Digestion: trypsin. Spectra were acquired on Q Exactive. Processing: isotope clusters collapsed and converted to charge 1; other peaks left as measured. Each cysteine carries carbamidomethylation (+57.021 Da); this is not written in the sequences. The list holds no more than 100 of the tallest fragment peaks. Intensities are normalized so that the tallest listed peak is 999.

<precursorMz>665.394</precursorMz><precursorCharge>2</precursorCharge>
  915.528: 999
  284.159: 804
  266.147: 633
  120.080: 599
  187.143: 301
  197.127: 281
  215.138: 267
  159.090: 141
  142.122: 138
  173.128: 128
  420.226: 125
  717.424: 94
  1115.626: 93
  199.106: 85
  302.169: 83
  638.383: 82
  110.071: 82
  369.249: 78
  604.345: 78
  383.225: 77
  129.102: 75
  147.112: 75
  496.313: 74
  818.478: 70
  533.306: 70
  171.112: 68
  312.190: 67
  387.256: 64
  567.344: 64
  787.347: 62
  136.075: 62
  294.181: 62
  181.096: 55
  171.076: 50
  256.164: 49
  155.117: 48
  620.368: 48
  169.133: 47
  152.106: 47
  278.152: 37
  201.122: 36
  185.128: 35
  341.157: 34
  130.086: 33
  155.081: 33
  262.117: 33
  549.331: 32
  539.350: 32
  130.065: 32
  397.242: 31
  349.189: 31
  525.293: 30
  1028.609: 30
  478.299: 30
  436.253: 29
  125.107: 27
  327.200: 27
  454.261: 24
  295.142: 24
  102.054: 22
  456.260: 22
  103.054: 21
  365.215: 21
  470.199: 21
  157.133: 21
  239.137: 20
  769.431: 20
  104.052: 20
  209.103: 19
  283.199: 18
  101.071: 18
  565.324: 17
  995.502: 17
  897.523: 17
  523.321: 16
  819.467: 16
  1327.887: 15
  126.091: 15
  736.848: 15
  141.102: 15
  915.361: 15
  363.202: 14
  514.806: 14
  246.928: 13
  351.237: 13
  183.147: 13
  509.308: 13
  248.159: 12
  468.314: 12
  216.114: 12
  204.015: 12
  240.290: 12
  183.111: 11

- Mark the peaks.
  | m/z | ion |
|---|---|
| 147.11 | y1 +K |
| 278.15 | y2 +M |
| 349.19 | y3 +A |
| 420.23 | y4 +A |
| 533.31 | y5 +L |
| 604.35 | y6 +A |
| 717.42 | y7 +L |
| 818.48 | y8 +T |
| 915.53 | y9 +P |
| 1028.61 | y10 +L |
| 514.81 | y10++ |
| 215.14 | b2 +LT |
| 302.17 | b3 +S |
| 129.10 | y1-H2O |
| 130.09 | y1-NH3 |
| 897.52 | y9-H2O |
| 197.13 | b2-H2O |
| 284.16 | b3-H2O |
| 397.24 | b4-H2O |
| 187.14 | a2 |
| 157.13 | int. LA-CO |
| 171.11 | int. PT-CO |
| 173.13 | int. SL-CO |
| 181.10 | int. PT-H2O |
| 183.11 | int. SL-H2O |
| 185.13 | int. LA |
| 199.11 | int. PT |
| 201.12 | int. SL |
| 256.16 | int. ALA |
| 294.18 | int. LPT-H2O |
| 312.19 | int. LPT |
| 327.20 | int. ALAA |
| 369.25 | int. LALA |
| 383.23 | int. PTLA |
| 496.31 | int. PTLAL |
| 567.34 | int. PTLALA |
| 104.05 | Imm-M |

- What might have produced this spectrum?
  {"LTSLPTLALAAMK": 0.99}

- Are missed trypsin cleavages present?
  There are none.

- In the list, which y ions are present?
  y1, y2, y3, y4, y5, y6, y7, y8, y9 and y10.

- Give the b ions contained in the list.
  b2 and b3.

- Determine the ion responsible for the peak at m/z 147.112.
  m/z 147.112 is labelled y1, which refers to the last residue (K), charge 1+.